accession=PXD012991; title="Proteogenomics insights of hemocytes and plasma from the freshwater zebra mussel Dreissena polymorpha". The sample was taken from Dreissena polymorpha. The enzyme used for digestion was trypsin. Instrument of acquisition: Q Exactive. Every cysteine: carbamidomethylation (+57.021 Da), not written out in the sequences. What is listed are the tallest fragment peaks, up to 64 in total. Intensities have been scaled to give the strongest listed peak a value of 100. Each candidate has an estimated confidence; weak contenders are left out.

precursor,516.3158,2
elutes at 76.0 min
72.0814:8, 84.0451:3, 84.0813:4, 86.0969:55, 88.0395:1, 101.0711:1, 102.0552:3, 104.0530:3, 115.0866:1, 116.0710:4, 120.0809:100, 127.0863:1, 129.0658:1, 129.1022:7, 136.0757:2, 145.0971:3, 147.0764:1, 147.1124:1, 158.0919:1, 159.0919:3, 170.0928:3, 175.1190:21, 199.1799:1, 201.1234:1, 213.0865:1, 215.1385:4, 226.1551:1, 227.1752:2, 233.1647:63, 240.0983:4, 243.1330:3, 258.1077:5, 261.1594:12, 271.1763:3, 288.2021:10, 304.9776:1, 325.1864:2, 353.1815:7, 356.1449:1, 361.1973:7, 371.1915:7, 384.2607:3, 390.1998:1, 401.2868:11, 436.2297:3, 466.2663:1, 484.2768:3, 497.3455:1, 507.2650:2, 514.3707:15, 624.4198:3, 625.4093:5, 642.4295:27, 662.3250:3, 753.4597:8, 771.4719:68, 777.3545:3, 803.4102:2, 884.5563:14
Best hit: FLEQLLIR 99%
Mods: none; Molecular formula: C49H82N12O12; Calculated monoisotopic mass: 1030.6175 Da; Precursor mass error: -0.5 ppm; Share of listed intensity explained: 85%; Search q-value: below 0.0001; Source protein: Peptidase M16 C-terminal domain-containing protein (DPMN_154499, A0A9D4J5S5); Residues: 27-34; Organism: Dreissena polymorpha; Neutral mass: 1030.617 Da; Residues whose order the peaks leave open: none
Ion assignments:
72.0814:8 "unknown", 84.0451:3 "immonium E-H2O", 84.0813:4 "unknown", 86.0969:55 "immonium L/I", 88.0395:1 "unknown", 101.0711:1 "immonium Q", 102.0552:3 "immonium E", 104.0530:3 "unknown", 115.0866:1 "unknown", 116.0710:4 "unknown", 120.0809:100 "immonium F", 127.0863:1 "unknown", 129.0658:1 "unknown", 129.1022:7 "unknown", 136.0757:2 "unknown", 145.0971:3 "unknown", 147.0764:1 "unknown", 147.1124:1 "unknown", 158.0919:1 "y1-NH3", 159.0919:3 "unknown", 170.0928:3 "unknown", 175.1190:21 "y1", 199.1799:1 "LL-CO internal", 201.1234:1 "unknown", 213.0865:1 "unknown", 215.1385:4 "LE-CO internal", 226.1551:1 "unknown", 227.1752:2 "LL internal", 233.1647:63 "a2", 240.0983:4 "EQ-H2O internal", 243.1330:3 "LE internal", 258.1077:5 "EQ internal", 261.1594:12 "b2", 271.1763:3 "y2-NH3", 288.2021:10 "y2", 304.9776:1 "unknown", 325.1864:2 "unknown", 353.1815:7 "LEQ-H2O internal", 356.1449:1 "unknown", 361.1973:7 "unknown", 371.1915:7 "LEQ internal", 384.2607:3 "y3-NH3", 390.1998:1 "b3", 401.2868:11 "y3", 436.2297:3 "unknown", 466.2663:1 "unknown", 484.2768:3 "LEQL internal", 497.3455:1 "y4-NH3", 507.2650:2 "unknown", 514.3707:15 "y4", 624.4198:3 "unknown", 625.4093:5 "unknown", 642.4295:27 "y5", 662.3250:3 "unknown", 753.4597:8 "y6-H2O", 771.4719:68 "y6", 777.3545:3 "unknown", 803.4102:2 "unknown", 884.5563:14 "y7"